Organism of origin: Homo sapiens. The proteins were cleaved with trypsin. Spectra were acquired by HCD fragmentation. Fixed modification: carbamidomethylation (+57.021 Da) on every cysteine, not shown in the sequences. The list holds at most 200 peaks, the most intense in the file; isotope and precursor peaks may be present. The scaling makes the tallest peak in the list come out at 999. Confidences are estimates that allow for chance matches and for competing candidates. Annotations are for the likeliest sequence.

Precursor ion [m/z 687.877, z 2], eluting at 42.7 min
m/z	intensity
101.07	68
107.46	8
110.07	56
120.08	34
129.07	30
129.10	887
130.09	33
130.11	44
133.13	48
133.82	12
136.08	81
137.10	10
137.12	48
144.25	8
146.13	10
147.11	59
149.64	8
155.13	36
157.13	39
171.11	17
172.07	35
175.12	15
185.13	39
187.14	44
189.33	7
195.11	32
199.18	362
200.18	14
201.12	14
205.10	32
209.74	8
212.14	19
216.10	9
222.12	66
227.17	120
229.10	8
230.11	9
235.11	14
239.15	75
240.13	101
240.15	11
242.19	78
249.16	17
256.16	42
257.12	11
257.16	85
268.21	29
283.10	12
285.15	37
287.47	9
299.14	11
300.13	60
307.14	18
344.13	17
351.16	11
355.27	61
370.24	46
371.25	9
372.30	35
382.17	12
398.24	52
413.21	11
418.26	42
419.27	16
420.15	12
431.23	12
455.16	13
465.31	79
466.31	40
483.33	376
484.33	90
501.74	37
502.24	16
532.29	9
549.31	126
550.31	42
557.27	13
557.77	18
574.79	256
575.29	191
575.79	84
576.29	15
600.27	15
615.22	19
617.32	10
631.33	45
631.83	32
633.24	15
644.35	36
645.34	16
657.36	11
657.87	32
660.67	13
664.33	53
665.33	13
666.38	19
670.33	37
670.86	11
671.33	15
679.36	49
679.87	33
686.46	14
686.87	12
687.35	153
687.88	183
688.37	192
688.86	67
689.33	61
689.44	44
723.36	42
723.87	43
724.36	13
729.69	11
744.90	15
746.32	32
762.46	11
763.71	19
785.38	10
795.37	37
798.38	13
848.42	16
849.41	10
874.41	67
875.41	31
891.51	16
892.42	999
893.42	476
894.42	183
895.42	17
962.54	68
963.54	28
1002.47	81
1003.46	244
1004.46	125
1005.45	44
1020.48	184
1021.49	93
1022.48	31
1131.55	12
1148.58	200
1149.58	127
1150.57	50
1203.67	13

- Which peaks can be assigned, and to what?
  Imm-Q (101.07), y1-H2O (129.10), y1-NH3 (130.09), y1-H2O 13C (130.11), y1 (147.11), a2 (199.18), a2 13C (200.18), b2 (227.17), int PM (229.10), y2-H2O (242.19), int KQ (257.16), int PMD (344.13), b3 (355.27), int IKQ (370.24), int IKQ 13C (371.25), y4 (418.26), y4 13C (419.27), b4-H2O (465.31), b4 (483.33), b4 13C (484.33), y9-H2O++ (501.74), y9-H2O++ 13C (502.24), y5 (549.31), y5 13C (550.31), y10++ (574.79), y10++ 13C (575.29), y10++ 13C2 (575.79), y10++ 13C3 (576.29), y11++ (631.33), y11++ 13C (631.83), int PMDMGT (633.24), y6 (664.33), y6 13C (665.33), parent-NH3++ (679.36), parent-NH3++ 13C (679.87), y7 (795.37), y8-H2O (874.41), y8-H2O 13C (875.41), y8 (892.42), y8 13C (893.42), y8 13C2 (894.42), y8 13C3 (895.42), y9-H2O (1002.47), y9-NH3 (1003.46), y9-NH3 13C (1004.46), y9 (1020.48), y9 13C (1021.49), y10-NH3 (1131.55), y10 (1148.58), y10 13C (1149.58)

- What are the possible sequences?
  {"IIKQPMDMGTIK": "99%"}

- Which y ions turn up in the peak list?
  y1, y4, y5, y6, y7, y8, y9, y10 and y11.

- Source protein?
  Bromodomain-containing protein 2 (BRD2, P25440), residues 116 to 127.

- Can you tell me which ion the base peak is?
  m/z 892.42: y8, the last 8 residues (PMDMGTIK), charge 1+.

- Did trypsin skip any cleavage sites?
  The peptide has 1, after K3.